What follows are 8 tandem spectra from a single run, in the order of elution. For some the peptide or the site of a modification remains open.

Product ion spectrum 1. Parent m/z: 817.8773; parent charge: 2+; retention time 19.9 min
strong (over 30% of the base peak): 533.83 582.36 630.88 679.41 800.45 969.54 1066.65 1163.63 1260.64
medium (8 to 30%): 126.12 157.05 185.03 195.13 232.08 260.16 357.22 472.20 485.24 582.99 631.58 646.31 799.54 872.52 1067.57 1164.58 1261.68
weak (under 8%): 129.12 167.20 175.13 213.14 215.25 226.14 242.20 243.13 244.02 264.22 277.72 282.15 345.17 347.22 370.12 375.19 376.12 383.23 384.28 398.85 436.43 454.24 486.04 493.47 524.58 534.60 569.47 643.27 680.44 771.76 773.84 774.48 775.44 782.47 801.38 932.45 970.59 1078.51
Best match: SCSPPPPPPEPTSEGR (prob. 99%)
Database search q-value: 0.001
Protein: Breast carcinoma-amplified sequence 1 homolog (Bcas1, Q80YN3)
Residues: 388-403
Measured neutral mass: 1633.740 Da
Identified fragments: 157.05: y1-H2O | 175.13: y1 | 232.08: y2 | 260.16: b3-H2O | 347.22: a4 | 357.22: b4-H2O | 375.19: b4 | 454.24: b5-H2O | 472.20: b5 | 485.24: y9++ | 533.83: y10++ | 582.36: y11++ | 630.88: y12++ | 646.31: y6 | 679.41: y13++ | 774.48: y15++ | 775.44: y7 | 872.52: y8 | 969.54: y9 | 970.59: y9 13C | 1066.65: y10 | 1067.57: y10 13C | 1163.63: y11 | 1164.58: y11 13C | 1260.64: y12 | 1261.68: y12 13C

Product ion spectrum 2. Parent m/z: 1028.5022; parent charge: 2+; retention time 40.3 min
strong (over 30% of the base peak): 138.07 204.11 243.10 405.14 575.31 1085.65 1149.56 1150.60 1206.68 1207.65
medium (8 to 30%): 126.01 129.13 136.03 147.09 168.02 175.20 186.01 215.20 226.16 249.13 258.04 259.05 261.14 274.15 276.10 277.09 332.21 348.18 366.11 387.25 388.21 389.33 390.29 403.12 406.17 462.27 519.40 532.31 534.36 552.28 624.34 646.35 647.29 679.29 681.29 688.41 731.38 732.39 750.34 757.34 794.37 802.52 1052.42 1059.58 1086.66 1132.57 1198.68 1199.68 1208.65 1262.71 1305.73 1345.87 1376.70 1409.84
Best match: IEFEQFLPMM(+15.99)QAISNNK (prob. 70%) / IEFEQFLPM(+15.99)MQAISNNK (prob. 30%)
These differ only in where the modification sits.
Protein: Myosin light chain 1/3, skeletal muscle isoform (Myl1, P05977)
Residues: 102-118
Measured neutral mass: 2054.990 Da
Identified fragments (top candidate): 129.13: y1-H2O | 147.09: y1 | 215.20: a2 | 243.10: b2 | 261.14: y2 | 390.29: b3 | 462.27: y4 | 519.40: b4 | 575.31: y5 | 646.35: y6 | 647.29: b5 | 794.37: b6 | 1052.42: y9 | 1132.57: y10-NH3 | 1149.56: y10 | 1150.60: y10 13C | 1262.71: y11 | 1409.84: y12

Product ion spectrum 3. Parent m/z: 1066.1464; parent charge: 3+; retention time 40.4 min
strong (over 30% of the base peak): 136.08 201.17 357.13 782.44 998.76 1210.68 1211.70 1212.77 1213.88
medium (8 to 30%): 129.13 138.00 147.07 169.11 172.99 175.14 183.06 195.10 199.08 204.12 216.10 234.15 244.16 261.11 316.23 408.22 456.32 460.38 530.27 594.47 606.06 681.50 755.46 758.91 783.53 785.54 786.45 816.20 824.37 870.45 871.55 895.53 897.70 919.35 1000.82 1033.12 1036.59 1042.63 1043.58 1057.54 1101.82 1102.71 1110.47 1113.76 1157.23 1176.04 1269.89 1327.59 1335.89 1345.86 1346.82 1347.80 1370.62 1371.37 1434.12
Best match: AGCLEYSSSQSQDCGHSFVPAFITSSVFNK (prob. 90%)
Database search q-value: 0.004
Protein: Somatomedin-B and thrombospondin type-1 domain-containing protein (Sbspon, Q3UPR9)
Residues: 119-148
Measured neutral mass: 3195.417 Da
Identified fragments: 129.13: b2 | 136.08: imm Y | 147.07: y1 | 204.12: a3 | 244.16: y2-NH3 | 261.11: y2 | 408.22: y3 | 594.47: y5 | 606.06: y11++ | 681.50: y6 | 758.91: b15++ | 782.44: y7 | 783.53: y7 13C | 895.53: y8 | 1113.76: y10 | 1210.68: y11 | 1211.70: y11 13C | 1345.86: b26++

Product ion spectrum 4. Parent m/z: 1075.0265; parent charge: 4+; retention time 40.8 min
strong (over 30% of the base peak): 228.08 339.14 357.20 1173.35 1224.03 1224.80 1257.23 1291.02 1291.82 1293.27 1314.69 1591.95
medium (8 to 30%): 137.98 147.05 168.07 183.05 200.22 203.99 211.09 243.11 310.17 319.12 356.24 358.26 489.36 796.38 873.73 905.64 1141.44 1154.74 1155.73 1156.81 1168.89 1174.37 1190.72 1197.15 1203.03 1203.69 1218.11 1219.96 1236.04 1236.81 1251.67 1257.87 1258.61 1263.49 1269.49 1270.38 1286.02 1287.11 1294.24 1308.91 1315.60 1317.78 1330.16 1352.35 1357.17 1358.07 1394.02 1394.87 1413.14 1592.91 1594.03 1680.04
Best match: LNQATVTSNRPGLFYGQCSEICGSNHSFMPIVLEM(+15.99)VPLK (prob. 80%) / LNQATVTSNRPGLFYGQCSEICGSNHSFM(+15.99)PIVLEMVPLK (prob. 5%)
These differ only in where the modification sits.
Measured neutral mass: 4296.077 Da
Identified fragments (top candidate): 147.05: y1 | 200.22: a2 | 211.09: b2-NH3 | 228.08: b2 | 243.11: y2-NH3 | 339.14: y3-H2O or b3-NH3 | 356.24: b3 | 357.20: y3 | 358.26: y3 13C | 1154.74: y10 | 1155.73: y10 13C | 1190.72: y32+++ | 1257.23: y34+++ | 1291.02: y35+++ | 1314.69: y36+++ or b36+++

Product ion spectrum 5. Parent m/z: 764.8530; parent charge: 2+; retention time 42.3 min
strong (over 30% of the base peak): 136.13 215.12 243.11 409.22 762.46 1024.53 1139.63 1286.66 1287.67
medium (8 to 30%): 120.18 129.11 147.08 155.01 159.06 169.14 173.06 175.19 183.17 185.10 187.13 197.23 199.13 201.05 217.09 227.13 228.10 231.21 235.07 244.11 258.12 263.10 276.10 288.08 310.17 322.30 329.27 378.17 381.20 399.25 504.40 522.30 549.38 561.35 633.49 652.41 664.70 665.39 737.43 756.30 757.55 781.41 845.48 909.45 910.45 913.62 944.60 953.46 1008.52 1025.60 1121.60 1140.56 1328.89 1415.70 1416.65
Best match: IEFDDFEECLLR (prob. 99%)
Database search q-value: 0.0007
Protein: NADH dehydrogenase [ubiquinone] iron-sulfur protein 5 (Ndufs5, Q99LY9)
Residues: 58-69
Measured neutral mass: 1527.691 Da
Identified fragments: 120.18: imm F | 175.19: y1 | 215.12: a2 | 243.11: b2 | 504.40: y4 | 633.49: y5 | 762.46: y6 | 909.45: y7 | 910.45: y7 13C | 1024.53: y8 | 1025.60: y8 13C | 1121.60: y9-H2O | 1139.63: y9 | 1140.56: y9 13C | 1286.66: y10 | 1287.67: y10 13C | 1415.70: y11 | 1416.65: y11 13C

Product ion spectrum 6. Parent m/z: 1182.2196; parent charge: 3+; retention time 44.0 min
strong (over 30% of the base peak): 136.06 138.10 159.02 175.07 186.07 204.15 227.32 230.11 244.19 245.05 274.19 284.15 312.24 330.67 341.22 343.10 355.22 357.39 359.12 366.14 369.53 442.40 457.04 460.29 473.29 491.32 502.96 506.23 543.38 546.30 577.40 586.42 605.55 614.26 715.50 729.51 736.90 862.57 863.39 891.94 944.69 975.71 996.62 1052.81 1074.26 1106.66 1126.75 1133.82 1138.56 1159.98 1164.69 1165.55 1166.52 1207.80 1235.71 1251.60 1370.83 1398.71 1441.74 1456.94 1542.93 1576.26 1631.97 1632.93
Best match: IPDDM(+15.99)SFSEAAAFPM(+15.99)NFVTAYTMLFEIANLR (prob. 90%)
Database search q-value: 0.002
Measured neutral mass: 3543.637 Da
Identified fragments: 136.06: imm Y | 175.07: y1 | 473.29: y4 | 586.42: y5 | 715.50: y6 | 862.57: y7 | 863.39: y7 13C | 975.71: y8 | 1052.81: b19++ | 1074.26: y18++ | 1106.66: y9 | 1207.80: y10 | 1251.60: b12 | 1370.83: y11 | 1398.71: b13 | 1441.74: y12 | 1542.93: y13

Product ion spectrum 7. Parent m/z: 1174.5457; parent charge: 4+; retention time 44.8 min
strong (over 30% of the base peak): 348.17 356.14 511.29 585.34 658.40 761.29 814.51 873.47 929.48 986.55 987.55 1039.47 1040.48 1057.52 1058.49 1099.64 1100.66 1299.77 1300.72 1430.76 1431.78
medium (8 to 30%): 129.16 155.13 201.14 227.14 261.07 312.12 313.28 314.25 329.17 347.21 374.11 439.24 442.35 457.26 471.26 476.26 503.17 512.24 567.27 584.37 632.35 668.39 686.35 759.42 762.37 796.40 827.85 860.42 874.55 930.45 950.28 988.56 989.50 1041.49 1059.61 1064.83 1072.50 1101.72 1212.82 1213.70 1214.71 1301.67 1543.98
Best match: PEETQTQDQPM(+15.99)EEEEVETFAFQAEIAQLMSLIINTFYSNK (prob. 85%) / PEETQTQDQPMEEEEVETFAFQAEIAQLM(+15.99)SLIINTFYSNK (prob. 10%)
These differ only in where the modification sits.
Protein: Heat shock protein HSP 90-alpha (Hsp90aa1, P07901)
Residues: 2-41
Measured neutral mass: 4694.154 Da
Identified fragments (top candidate): 129.16: y1-H2O | 227.14: b2 | 348.17: y3 | 356.14: b3 | 439.24: b4-H2O | 457.26: b4 | 511.29: y4 | 512.24: y4 13C | 567.27: b5-H2O | 585.34: b5 | 658.40: y5 | 668.39: b6-H2O | 686.35: b6 | 759.42: y6 | 796.40: b7-H2O | 814.51: b7 | 873.47: y7 | 874.55: y7 13C | 929.48: b8 | 930.45: b8 13C | 986.55: y8 | 987.55: y8 13C | 1039.47: b9-H2O | 1040.48: b9-H2O 13C | 1057.52: b9 | 1058.49: b9 13C | 1099.64: y9 | 1100.66: y9 13C | 1212.82: y10 | 1213.70: y10 13C | 1299.77: y11 | 1300.72: y11 13C | 1430.76: y12 | 1431.78: y12 13C | 1543.98: y13

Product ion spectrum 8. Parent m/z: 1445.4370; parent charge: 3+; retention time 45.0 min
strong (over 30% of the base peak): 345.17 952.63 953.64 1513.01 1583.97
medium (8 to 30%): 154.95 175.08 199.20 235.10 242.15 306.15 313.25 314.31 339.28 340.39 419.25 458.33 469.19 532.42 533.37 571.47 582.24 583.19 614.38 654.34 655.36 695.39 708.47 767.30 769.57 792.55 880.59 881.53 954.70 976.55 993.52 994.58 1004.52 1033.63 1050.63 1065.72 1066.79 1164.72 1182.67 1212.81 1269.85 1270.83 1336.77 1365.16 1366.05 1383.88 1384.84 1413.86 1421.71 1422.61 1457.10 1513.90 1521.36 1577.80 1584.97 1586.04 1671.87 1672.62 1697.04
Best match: LISM(+15.99)AYGQIGMIQALGGFFTYFVILAENGFLPFHLLGIR (prob. 99%)
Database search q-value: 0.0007
Protein: Sodium/potassium-transporting ATPase subunit alpha-1 (Atp1a1, Q8VDN2)
Residues: 849-887
Measured neutral mass: 4333.289 Da
Identified fragments: 175.08: y1 | 199.20: a2 | 345.17: y3 | 458.33: y4 | 532.42: b5 | 571.47: y5 | 695.39: b6 | 708.47: y6 | 792.55: y14++ | 880.59: b8 | 881.53: b8 13C | 952.63: y8 | 953.64: y8 13C | 976.55: b9-NH3 | 993.52: b9 | 1033.63: b10-NH3 | 1050.63: b10 | 1065.72: y9 | 1164.72: b11-NH3 | 1212.81: y10 | 1269.85: y11 | 1270.83: y11 13C | 1365.16: y24++ | 1383.88: y12 | 1384.84: y12 13C | 1421.71: y25++ | 1457.10: y26++ | 1513.01: y13 | 1513.90: y13 13C | 1577.80: y28++ | 1583.97: y14 | 1584.97: y14 13C | 1671.87: y30++ | 1697.04: y15

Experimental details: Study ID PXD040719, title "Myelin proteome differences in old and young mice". The sample originates from Mus musculus. Sample details: strain: C57BL/6J; material: sciatic nerve myelin fraction (pooled nerves); extract: myelin isolated by sucrose gradient ultracentrifugation. Enzyme: trypsin. The spectra come from Orbitrap Fusion Lumos, and fragmentation was by HCD. Fragment m/z values are accurate only to about 0.5.